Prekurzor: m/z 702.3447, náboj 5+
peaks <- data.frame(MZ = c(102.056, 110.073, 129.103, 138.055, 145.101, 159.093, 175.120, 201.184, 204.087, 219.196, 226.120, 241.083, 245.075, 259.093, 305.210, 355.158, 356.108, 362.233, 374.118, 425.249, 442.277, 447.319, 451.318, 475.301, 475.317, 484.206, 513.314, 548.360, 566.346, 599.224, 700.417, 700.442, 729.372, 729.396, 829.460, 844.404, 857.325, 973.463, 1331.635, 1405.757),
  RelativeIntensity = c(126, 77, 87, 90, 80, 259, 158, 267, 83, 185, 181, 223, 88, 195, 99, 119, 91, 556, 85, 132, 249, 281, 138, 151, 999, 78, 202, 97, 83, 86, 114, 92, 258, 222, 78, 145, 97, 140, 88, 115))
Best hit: (itraq8)-GLPQEEDEELEEEEAAK(itraq8)EDSEAPGIR
Assignment confidence: very likely, 90%
Mods: an iTRAQ 8-plex tag on the N-terminus and an iTRAQ 8-plex tag on K17; Mass error: -3.6 ppm; Matched intensity: 69%; Protein match: PWWP domain-containing protein (HDGF, A0ABI7X5Q9); Neutral mass: 3506.687 Da; Order taken from the database: P3-Q4, E6-E9, L10-A16, S20-E21, P23-I25
Identified fragments: 102.056 is imm(E) | 175.120 is y1 | 226.120 is internal PQ | 241.083 is internal EE-H2O | 245.075 is internal ED | 259.093 is internal EE | 305.210 is intact tag | 355.158 is internal PQE | 356.108 is internal EED-H2O | 362.233 is b1 | 374.118 is internal EED | 425.249 is y4-NH3 | 442.277 is y4 | 447.319 is a2 | 475.317 is b2 | 484.206 is internal PQEE | 513.314 is y5 | 700.442 is b4 | 729.396 is y7 | 829.460 is b5 | 844.404 is y8 | 973.463 is y9 | 1331.635 is b9 | 1405.757 is y10

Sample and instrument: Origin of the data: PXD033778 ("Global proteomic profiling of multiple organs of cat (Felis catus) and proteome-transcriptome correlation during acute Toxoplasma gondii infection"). The sample was taken from Felis catus. Sample details: time: 7 days post-infection. Peptides were generated by digestion with trypsin. The instrument in this experiment was TripleTOF 5600.